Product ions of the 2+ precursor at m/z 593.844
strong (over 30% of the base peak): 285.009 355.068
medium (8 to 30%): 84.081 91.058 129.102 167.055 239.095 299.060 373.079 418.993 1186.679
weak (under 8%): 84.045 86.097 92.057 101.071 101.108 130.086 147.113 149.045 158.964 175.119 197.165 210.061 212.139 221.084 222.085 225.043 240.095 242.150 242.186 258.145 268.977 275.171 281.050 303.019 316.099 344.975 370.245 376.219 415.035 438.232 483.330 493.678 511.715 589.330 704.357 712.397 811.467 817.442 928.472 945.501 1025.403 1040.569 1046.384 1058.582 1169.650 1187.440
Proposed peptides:
1. KLQIN(deam)NVTQK (fairly high, 85%)
2. KLQINN(deam)VTQK (very low, 5%)
Positional isomers that this scan does not fully resolve.
PTMs: deamidation on N5
Formula: C51H91N15O17
Theoretical neutral mass: 1185.6717 Da
Intensity explained: 24%
Backbone bonds with an ion: 9 of 9
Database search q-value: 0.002
Organism: Nitrososphaera viennensis
Assignments (first sequence):
147.11	y1
275.17	y2
376.22	y3
589.33	y5
704.36	y6
817.44	y7
945.50	y8
1058.58	y9
242.19	b2
370.25	b3
483.33	b4
712.40	b6
811.47	b7
1040.57	b9
129.10	y1-18
130.09	y1-17
258.15	y2-17
928.47	y8-17
101.11	a1
1186.68	prec
84.05	imm Q-17
84.08	imm K-17
86.10	imm L/I
101.07	imm Q

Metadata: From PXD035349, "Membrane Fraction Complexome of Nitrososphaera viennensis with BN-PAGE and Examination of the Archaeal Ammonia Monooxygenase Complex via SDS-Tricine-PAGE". Biological source: Nitrososphaera viennensis EN76. Conditions of this sample: strain: EN76; material: membrane fraction; medium: freshwater medium with ammonium chloride and pyruvate; setting: continuous bioreactor culture; extract: n-dodecyl-beta-D-maltoside solubilised membrane proteins, gel bands. The digestion used trypsin. These spectra were measured on Q Exactive HF. Fragment m/z values are singly charged equivalents where a charge could be assigned, and as recorded otherwise.